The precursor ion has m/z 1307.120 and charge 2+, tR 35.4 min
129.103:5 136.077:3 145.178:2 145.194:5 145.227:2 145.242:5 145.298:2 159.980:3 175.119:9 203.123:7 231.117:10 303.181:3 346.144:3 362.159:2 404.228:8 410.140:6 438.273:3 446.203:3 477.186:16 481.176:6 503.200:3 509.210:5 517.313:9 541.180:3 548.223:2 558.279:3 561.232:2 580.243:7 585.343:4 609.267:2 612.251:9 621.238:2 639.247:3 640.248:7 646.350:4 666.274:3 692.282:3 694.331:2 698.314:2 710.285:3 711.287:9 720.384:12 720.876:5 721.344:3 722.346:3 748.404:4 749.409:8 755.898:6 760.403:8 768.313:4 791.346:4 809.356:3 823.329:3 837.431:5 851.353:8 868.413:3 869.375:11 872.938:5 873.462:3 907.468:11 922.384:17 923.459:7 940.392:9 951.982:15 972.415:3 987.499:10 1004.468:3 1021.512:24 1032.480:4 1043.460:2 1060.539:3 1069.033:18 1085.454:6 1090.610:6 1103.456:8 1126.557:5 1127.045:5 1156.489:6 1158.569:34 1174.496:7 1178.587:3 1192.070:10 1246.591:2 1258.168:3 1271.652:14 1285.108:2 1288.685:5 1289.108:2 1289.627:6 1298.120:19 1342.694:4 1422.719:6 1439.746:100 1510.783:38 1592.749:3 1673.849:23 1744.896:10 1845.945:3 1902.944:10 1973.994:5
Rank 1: MVMDYAGTAYAPALHNFNELTQR (0.99)
Mods: none | Formula: C115H173N31O35S2 | Calculated mass: 2612.2152 Da | Explained intensity: 78% | Cleavages seen: 21 of 22 | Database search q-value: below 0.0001 | Taxon: Nitratidesulfovibrio vulgaris | Residues whose order the peaks leave open: M1-V2
Peak identities: y(1)+ (175.12) | y(2)+ (303.18) | y(3)+ (404.23) | y(4)+ (517.31) | y(5)+ (646.35) | y(6)+ (760.40) | y(7)+ (907.47) | y(8)+ (1021.51) | y(9)+ (1158.57) | y(10)+ (1271.65) | y(11)+ (1342.69) | y(12)+ (1439.75) | y(12)++ (720.38) | y(13)+ (1510.78) | y(13)++ (755.90) | y(14)+ (1673.85) | y(14)++ (837.43) | y(15)+ (1744.90) | y(15)++ (872.94) | y(16)+ (1845.95) | y(16)++ (923.46) | y(17)+ (1902.94) | y(17)++ (951.98) | y(18)+ (1973.99) | y(18)++ (987.50) | y(19)++ (1069.03) | y(20)++ (1126.56) | y(21)++ (1192.07) | b(2)+ (231.12) | b(3)+ (362.16) | b(4)+ (477.19) | b(5)+ (640.25) | b(6)+ (711.29) | b(7)+ (768.31) | b(8)+ (869.38) | b(9)+ (940.39) | b(10)+ (1103.46) | b(11)+ (1174.50) | b(15)+ (1592.75) | y(8)-NH3+ (1004.47) | y(12)-NH3+ (1422.72) | y(19)-NH3++ (1060.54) | b(8)-H2O+ (851.35) | b(9)-H2O+ (922.38) | b(10)-H2O+ (1085.45) | b(11)-H2O+ (1156.49) | a(2)+ (203.12) | precursor-H2O++ (1298.12) | internal-VMD (346.14) | internal-MDY (410.14) | internal-MDYA (481.18) | internal-VMDY (509.21) | immonium Y (136.08)

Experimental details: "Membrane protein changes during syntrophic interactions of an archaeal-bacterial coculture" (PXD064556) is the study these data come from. Species listed for the study: Nitratidesulfovibrio vulgaris str. Hildenborough and Methanococcus maripaludis S2. Cleaved with trypsin. Instrument and fragmentation method: Orbitrap Exploris 480, HCD.